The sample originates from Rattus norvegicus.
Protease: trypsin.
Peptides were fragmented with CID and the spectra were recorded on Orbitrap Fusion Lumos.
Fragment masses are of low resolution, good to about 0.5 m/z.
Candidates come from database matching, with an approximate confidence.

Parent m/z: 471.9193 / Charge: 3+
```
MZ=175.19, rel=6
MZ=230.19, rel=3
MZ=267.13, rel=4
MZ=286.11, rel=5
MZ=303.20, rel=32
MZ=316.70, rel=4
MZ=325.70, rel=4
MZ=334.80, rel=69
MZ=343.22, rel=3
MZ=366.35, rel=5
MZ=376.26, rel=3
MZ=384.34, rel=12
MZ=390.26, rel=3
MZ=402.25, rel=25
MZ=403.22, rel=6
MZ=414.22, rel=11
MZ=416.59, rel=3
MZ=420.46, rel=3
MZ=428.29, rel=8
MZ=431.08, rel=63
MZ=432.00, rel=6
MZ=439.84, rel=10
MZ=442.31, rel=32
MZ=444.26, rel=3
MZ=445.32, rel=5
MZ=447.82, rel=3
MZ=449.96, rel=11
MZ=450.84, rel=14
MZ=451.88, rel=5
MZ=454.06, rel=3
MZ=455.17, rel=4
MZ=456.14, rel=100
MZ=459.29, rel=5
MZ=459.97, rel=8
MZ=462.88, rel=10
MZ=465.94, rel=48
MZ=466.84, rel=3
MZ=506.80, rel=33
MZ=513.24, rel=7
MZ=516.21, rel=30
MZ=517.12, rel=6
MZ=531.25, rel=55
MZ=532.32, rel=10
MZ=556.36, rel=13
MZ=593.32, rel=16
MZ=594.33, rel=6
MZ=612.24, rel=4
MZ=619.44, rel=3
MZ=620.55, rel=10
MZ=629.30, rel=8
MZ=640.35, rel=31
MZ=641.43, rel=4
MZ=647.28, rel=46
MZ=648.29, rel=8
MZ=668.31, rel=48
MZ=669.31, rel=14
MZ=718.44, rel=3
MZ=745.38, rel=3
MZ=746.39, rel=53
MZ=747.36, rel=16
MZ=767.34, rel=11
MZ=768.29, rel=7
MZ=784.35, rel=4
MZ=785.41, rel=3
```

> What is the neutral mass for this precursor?
Take the m/z, subtract 1.00728, multiply what remains by 3, and you get 1412.736 Da.

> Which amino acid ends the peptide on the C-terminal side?
Residue: arginine (R).

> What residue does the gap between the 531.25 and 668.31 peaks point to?
For a gap of 137.06, the match is histidine (H), with residue mass 137.06.

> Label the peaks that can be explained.
175.19 -> y1 | 402.25 -> y3 | 531.25 -> y4 | 668.31 -> y5 | 334.80 -> y5++ | 767.34 -> y6 | 384.34 -> y6++ | 449.96 -> y7++ | 445.32 -> b2 | 516.21 -> b3 | 647.28 -> b4 | 746.39 -> b5 | 442.31 -> b6++ | 506.80 -> b7++ | 556.36 -> b8++ | 620.55 -> b9++ | 286.11 -> y2-NH3 | 513.24 -> y4-H2O | 629.30 -> b4-H2O | 303.20 -> y2 or a1 | 465.94 -> prec-H2O+++ | 403.22 -> y3 isotope | 517.12 -> b3 isotope | 532.32 -> y4 isotope | 648.29 -> b4 isotope | 669.31 -> y5 isotope | 747.36 -> b5 isotope | 768.29 -> y6 isotope

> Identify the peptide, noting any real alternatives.
(tmt)-TNAMVHEVQR - high, 99%